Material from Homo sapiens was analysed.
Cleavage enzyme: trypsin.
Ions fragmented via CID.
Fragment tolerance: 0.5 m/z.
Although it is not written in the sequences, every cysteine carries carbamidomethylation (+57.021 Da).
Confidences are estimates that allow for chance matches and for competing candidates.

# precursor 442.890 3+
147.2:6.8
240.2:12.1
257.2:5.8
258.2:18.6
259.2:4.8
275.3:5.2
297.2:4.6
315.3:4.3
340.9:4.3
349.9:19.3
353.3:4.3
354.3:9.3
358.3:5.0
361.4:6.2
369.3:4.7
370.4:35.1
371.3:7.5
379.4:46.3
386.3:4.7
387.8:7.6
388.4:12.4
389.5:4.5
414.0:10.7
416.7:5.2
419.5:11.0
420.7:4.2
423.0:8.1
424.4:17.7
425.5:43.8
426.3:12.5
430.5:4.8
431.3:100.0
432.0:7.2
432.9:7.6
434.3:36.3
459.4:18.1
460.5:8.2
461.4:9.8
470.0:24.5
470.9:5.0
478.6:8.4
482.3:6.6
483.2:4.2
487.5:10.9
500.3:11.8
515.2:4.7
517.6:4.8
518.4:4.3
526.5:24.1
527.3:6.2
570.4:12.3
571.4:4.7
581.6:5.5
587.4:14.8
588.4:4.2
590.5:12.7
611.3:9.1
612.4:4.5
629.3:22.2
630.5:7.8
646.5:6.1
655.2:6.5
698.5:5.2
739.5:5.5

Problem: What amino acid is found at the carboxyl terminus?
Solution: K = lysine.

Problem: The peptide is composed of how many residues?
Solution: Residues: 11.

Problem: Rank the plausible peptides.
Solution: [Gln->pyro-Glu]-QLEEEQQALQK
ID confidence: high
Close rivals: none in contention

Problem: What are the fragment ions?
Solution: 370.4 y(3)-H2O or b(6)++; 258.2 y(2)-NH3; 459.4 y(4); 587.4 y(5); 388.4 y(3); 487.5 y(8)++; 461.4 b(8)-H2O++; 354.3 b(3); 423.0 y(7)++; 147.2 y(1); 275.3 y(2); 358.3 y(6)++; 389.5 y(3) isotope; 588.4 y(5) isotope

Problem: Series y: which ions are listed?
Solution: y1, y2, y3, y4, y5, y6, y7 and y8.

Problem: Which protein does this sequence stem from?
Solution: Tropomyosin beta chain (TPM2, P07951), residues 38 to 48.

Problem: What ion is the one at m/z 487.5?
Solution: The peak at m/z 487.5 comes from y(8)++, that is, the last 8 residues (EEQQALQK), charge 2+.